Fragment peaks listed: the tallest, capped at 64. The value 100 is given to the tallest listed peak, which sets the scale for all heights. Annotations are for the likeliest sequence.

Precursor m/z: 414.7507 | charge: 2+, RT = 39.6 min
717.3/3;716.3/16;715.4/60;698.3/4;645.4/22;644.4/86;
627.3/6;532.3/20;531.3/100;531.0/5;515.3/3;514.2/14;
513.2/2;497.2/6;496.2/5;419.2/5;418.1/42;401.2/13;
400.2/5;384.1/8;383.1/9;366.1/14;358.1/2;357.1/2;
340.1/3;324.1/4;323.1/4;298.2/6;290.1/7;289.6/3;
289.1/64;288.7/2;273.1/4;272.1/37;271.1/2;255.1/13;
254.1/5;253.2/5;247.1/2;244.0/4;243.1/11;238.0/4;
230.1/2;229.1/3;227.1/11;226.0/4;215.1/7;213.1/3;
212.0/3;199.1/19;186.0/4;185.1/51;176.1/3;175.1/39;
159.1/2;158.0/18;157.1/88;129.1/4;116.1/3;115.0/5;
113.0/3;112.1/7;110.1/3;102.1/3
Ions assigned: y4 at 531.3, a2 or y1-H2O at 157.1, y5 at 644.4, y2 at 289.1, y6 at 715.4, b2 at 185.1, y3 at 418.1, y1 at 175.1, y2-NH3 at 272.1, y5 isotope at 645.4, y4 isotope at 532.3, y6 isotope at 716.3, y4-NH3 at 514.2, y3-NH3 at 401.2, b3 at 298.2, y5-NH3 at 627.3, y3-H2O at 400.2, y3 isotope at 419.2, y4-NH3 isotope at 515.3, y4-H2O at 513.2
Candidates:
* LAILENR | confident, 99%
Elemental formula: C36H65N11O11 | Monoisotopic mass: 827.4865 Da | Error: +0.4 ppm | Share of listed intensity explained: 74% | Cleavages seen: 6 of 6 | Precursor neutral mass: 827.487 Da | Order not fixed by the main ion series: none

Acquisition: The digestion used trypsin. The technique used to fragment the peptides was HCD. Fragment tolerance: 0.5 m/z.